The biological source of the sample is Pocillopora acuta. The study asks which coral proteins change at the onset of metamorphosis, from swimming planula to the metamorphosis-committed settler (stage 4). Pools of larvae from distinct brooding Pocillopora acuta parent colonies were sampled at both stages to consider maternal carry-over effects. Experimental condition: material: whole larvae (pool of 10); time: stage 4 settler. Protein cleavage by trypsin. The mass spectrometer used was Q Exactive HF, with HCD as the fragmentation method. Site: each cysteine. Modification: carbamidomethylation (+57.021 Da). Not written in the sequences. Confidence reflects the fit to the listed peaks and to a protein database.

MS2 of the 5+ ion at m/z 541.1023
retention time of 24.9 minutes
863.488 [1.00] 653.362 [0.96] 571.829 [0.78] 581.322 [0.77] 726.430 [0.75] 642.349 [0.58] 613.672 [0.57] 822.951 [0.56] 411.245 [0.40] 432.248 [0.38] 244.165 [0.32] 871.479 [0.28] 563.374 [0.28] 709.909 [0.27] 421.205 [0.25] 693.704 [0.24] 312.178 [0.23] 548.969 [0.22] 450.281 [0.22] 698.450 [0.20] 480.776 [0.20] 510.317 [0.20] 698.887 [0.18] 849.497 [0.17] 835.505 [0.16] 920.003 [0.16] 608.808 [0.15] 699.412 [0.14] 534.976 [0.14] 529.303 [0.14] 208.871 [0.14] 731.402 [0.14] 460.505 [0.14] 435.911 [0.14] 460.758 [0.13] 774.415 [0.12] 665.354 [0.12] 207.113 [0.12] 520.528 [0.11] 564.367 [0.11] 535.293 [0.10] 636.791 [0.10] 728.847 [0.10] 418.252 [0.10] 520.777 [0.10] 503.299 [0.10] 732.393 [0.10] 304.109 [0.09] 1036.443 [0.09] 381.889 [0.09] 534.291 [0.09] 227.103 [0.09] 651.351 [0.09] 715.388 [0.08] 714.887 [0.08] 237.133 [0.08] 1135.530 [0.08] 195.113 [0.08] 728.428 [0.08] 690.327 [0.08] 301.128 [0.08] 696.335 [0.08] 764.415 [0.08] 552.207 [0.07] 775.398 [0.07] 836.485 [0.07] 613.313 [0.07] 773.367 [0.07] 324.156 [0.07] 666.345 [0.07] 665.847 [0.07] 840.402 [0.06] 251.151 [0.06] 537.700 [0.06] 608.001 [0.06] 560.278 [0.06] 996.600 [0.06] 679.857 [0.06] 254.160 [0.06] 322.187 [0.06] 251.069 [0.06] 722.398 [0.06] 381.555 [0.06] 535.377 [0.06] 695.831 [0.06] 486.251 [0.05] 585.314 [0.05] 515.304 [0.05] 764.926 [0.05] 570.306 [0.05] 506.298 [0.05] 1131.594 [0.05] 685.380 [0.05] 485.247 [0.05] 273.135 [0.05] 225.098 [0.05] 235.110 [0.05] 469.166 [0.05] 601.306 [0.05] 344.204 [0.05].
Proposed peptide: RPPVIYHPPPEIYHRPEIVVHR, 98%
Modifications: none | Elemental formula: C127H193N37O29 | Monoisotopic mass: 2700.4765 Da | Error: -0.5 ppm | Explained intensity: 65% | Bonds covered: 15 of 21 | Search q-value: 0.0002 | Observed mass: 2700.475 Da
Explained peaks: y2 +HR at 312.178; y3 +V at 411.245; y4 +V at 510.317; y7 +PEI at 849.497; y8++ +R at 503.299; y9++ +H at 571.829; y9+++ at 381.555; y10++ +Y at 653.362; y10+++ at 435.911; y11++ +I at 709.909; y13++ +PE at 822.951; y13+++ at 548.969; y14++ +P at 871.479; y14+++ at 581.322; y15++ +P at 920.003; y15+++ at 613.672; b2 +RP at 254.160; b4 +PV at 450.281; b6 +IY at 726.430; b7 +H at 863.488; b7++ at 432.248; b8++ +P at 480.776; b9++ +P at 529.303; b11++ +PE at 642.349; b12++ +I at 698.887; b17+++ at 693.704; b18+++ +I at 731.402; b19+++ +V at 764.415; b2-NH3 at 237.133; p-NH3^5 at 537.700; int. PP at 195.113; int. PE at 227.103; int. YH-CO at 273.135; int. YH at 301.128; int. PPE at 324.156; int. PPPE at 421.205; int. PPPEI at 534.291